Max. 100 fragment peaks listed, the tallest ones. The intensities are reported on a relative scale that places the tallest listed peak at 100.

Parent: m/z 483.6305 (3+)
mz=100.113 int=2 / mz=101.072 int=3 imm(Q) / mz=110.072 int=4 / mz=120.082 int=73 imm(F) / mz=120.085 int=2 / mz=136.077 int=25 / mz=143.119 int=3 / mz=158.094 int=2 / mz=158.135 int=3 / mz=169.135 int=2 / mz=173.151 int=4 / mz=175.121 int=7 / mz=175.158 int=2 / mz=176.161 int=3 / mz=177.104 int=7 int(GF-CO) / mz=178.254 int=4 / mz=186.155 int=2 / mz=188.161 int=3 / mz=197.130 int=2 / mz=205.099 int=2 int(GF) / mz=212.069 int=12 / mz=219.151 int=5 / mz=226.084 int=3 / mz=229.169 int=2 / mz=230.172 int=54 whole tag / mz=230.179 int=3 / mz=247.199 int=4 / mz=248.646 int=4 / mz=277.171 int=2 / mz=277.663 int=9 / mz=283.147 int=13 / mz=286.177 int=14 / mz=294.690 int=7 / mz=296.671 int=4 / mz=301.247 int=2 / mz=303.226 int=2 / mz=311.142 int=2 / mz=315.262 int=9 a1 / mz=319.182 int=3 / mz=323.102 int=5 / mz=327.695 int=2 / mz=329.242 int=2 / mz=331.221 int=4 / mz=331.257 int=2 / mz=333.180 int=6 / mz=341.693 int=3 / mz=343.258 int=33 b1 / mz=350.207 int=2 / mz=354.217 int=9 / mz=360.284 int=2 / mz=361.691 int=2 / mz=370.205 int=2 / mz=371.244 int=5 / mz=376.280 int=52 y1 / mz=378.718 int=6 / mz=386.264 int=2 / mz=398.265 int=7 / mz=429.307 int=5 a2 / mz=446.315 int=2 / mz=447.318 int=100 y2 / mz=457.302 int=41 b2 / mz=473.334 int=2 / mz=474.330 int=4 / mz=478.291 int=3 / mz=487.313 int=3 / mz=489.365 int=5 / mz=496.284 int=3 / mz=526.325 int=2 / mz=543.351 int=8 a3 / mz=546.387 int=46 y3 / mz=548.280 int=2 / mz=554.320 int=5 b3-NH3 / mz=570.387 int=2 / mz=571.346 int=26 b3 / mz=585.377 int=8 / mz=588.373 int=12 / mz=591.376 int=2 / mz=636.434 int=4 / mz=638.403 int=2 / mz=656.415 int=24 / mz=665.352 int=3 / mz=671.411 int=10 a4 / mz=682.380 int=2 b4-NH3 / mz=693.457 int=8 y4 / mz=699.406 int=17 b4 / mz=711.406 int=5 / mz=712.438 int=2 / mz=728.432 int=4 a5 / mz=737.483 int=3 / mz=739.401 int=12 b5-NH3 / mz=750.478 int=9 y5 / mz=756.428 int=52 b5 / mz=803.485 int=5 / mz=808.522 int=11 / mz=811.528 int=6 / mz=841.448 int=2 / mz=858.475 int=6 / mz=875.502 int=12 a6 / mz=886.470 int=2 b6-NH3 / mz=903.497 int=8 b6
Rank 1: (tmt)-LNNQGFVAK(tmt) (very high, 99%)
PTMs: a TMT 6/10/11-plex tag on the N-terminus and a TMT 6/10/11-plex tag on K9
Explained intensity: 63%
Backbone bonds with an ion: 8 of 8
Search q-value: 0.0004
From protein: Valine--tRNA ligase (valS, B8FVG4)
Species: Desulfitobacterium hafniense
Order taken from the database: none

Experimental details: The sample derives from Desulfitobacterium hafniense DCB-2. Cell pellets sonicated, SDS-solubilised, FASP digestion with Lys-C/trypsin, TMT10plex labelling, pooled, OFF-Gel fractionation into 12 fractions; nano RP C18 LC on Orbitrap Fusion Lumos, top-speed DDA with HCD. Protease: trypsin. Measured on Orbitrap Fusion Lumos (HCD).